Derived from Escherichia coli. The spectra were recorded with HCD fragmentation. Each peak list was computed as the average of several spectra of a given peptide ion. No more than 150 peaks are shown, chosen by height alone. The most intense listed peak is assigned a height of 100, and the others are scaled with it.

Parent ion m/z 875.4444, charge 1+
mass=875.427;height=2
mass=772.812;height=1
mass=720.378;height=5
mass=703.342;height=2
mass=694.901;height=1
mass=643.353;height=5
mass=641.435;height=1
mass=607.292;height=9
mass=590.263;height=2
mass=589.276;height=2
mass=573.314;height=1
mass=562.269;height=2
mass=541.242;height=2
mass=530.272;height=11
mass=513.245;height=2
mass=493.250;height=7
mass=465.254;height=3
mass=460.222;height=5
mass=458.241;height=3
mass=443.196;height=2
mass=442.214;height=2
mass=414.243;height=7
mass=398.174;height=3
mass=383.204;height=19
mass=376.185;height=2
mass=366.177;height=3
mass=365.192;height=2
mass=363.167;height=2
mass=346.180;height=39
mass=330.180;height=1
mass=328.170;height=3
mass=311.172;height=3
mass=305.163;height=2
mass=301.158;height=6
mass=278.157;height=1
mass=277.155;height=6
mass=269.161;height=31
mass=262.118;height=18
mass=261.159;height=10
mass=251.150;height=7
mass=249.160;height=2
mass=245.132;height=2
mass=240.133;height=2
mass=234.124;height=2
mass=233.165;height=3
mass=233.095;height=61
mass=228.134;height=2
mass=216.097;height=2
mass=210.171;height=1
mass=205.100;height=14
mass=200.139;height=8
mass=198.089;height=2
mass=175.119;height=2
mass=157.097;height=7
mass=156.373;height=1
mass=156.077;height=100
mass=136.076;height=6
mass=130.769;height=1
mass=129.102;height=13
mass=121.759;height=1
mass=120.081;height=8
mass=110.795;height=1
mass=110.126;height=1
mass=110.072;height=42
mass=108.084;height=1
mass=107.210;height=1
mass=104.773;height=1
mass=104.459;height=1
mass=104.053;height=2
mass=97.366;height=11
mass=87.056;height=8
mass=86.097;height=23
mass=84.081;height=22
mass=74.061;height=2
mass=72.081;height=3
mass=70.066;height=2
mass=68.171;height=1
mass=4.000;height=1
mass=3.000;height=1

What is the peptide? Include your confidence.
TMLFNIH (very strong)

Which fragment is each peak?
y1 = 156.077, y2 = 269.161, y3 = 383.204, y4 = 530.272, y5 = 643.353, b2 = 233.095, b3 = 346.180, b4 = 493.250, b5 = 607.292, b6 = 720.378, y2-H2O = 251.150, y3-H2O = 365.192, y4-NH3 = 513.245, b5-H2O = 589.276, b5-NH3 = 590.263, b6-NH3 = 703.342, a1 = 74.061, a2 = 205.100, a4 = 465.254, internal-NI-CO = 200.139, internal-NI = 228.134, internal-LF-CO = 233.165, internal-FN-CO = 234.124, internal-ML = 245.132, internal-LF = 261.159, internal-FN = 262.118, imm. L/I = 86.097, imm. N = 87.056, imm. M = 104.053, imm. H = 110.072, imm. F = 120.081

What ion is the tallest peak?
At m/z 156.077: y1, corresponding to the last residue (H), charge 1+.